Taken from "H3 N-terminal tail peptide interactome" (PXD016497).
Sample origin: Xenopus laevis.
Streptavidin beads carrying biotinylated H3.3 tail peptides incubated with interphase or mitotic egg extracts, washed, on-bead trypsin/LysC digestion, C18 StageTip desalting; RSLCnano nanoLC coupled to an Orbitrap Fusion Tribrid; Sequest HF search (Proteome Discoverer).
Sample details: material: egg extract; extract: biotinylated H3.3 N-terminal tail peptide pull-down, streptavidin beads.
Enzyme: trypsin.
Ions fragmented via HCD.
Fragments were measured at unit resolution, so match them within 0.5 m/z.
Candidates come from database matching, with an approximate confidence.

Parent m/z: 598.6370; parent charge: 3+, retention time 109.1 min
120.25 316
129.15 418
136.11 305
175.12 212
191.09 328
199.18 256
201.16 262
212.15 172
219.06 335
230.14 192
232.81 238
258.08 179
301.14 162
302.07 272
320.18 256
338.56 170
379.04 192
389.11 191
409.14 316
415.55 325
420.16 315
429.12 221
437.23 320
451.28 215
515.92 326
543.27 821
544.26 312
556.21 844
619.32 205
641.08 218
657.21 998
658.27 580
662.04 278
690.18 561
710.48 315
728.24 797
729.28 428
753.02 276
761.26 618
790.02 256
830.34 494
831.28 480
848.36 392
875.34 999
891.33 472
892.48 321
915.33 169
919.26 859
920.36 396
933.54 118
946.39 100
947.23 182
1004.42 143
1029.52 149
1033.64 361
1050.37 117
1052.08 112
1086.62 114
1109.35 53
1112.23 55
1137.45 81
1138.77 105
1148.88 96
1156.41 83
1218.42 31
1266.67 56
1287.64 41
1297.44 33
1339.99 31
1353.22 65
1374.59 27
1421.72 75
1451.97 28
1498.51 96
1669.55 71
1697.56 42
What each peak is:
875.34 → y7
657.21 → y5
919.26 → b9
556.21 → y4
543.27 → b5
728.24 → y6
761.26 → b7
690.18 → b6
830.34 → b8-H2O
729.28 → y6 iso1
920.36 → b9 iso1
848.36 → b8
409.14 → y3
544.26 → b5 iso1
662.04 → y12^2+
753.02 → y14-H2O^2+
451.28 → b9-H2O^2+
175.12 → y1
946.39 → y8
1137.45 → b11
1421.72 → y13
Best candidate: DRTVAFASAFATFFSR, 99%
Chemical formula: C83H120N22O23; Explained intensity: 48%; Bonds covered: 12 of 15; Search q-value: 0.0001; Species: Xenopus laevis; Order not fixed by the main ion series: D1-T3, F14-S15